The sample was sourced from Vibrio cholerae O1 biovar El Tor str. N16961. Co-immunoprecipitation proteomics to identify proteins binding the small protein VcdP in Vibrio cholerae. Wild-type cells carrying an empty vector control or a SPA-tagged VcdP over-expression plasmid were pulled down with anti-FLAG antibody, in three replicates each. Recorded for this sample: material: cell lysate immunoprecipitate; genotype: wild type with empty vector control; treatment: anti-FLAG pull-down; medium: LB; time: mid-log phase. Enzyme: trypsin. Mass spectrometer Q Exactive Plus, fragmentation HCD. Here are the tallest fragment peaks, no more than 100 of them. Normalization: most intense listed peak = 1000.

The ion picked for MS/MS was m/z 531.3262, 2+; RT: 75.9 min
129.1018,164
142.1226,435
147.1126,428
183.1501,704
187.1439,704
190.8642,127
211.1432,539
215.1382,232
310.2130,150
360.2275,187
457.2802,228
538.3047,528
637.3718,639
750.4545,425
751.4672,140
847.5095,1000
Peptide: ITPLVFIMK, near certain
Elemental formula: C52H88N10O11S
Bond coverage: 5 of 8
Protein: Acetyltransferase component of pyruvate dehydrogenase complex (VC_2413, Q9KPF5)
Taxon: Vibrio cholerae
Stretches of unproven order: I1-T2, F6-M8
Assignments:
129.10	y1-H2O
147.11	y1
183.15	internal PL-CO
187.14	a2
211.14	internal PL
215.14	b2
310.21	internal PLV
360.23	internal LVF
457.28	internal PLVF
538.30	y4
637.37	y5
750.45	y6
847.51	y7